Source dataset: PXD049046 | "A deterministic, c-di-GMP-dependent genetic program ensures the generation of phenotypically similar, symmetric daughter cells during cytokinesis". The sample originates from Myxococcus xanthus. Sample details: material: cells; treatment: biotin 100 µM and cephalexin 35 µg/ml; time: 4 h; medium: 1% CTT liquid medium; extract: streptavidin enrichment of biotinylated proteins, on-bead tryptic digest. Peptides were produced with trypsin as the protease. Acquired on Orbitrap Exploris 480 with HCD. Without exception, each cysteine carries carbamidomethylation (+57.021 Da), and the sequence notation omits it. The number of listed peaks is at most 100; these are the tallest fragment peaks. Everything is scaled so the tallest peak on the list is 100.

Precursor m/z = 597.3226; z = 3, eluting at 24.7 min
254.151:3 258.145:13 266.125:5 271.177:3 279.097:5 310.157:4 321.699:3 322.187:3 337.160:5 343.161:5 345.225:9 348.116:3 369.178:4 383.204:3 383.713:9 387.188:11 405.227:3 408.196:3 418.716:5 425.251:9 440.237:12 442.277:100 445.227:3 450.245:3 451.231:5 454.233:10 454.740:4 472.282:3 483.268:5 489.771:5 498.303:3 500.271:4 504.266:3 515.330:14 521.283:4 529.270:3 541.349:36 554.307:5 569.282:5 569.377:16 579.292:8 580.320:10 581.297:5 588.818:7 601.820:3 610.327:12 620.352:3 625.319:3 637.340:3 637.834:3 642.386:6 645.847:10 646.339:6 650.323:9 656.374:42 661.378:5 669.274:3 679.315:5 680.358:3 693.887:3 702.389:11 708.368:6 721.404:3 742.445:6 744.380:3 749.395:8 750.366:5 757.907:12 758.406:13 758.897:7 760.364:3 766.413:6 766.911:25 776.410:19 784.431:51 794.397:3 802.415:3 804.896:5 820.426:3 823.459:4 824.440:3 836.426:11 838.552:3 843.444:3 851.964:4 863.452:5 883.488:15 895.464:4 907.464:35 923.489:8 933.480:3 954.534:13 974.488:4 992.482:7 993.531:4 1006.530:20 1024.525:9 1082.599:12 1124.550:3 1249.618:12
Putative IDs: {"SGIELAHQAVQDVPGLR": "99%"}
Modifications: none | Theoretical neutral mass: 1788.9482 Da | Error: -1.3 ppm | Backbone bonds with an ion: 14 of 16 | Precursor neutral mass: 1788.946 Da
Annotated peaks:
345.225 y3+
442.277 y4+
541.349 y5+
271.177 y5++
656.374 y6+
784.431 y7+
954.534 y9+
1082.599 y10+
610.327 y11++
645.847 y12++
702.389 y13++
766.911 y14++
823.459 y15++
851.964 y16++
258.145 b3+
387.188 b4+
500.271 b5+
708.368 b7+
836.426 b8+
418.716 b8++
907.464 b9+
454.233 b9++
1006.530 b10+
1249.618 b12+
625.319 b12++
425.251 y4-NH3+
766.413 y7-H2O+
383.713 y7-H2O++
601.820 y11-NH3++
637.340 y12-NH3++
693.887 y13-NH3++
757.907 y14-H2O++
758.406 y14-NH3++
843.444 y16-NH3++
369.178 b4-H2O+
445.227 b9-H2O++
254.151 internal VPG
266.125 internal HQ
322.187 internal LAH
337.160 internal AHQ
343.161 internal VQD
408.196 internal AHQA
450.245 internal LAHQ
451.231 internal ELAH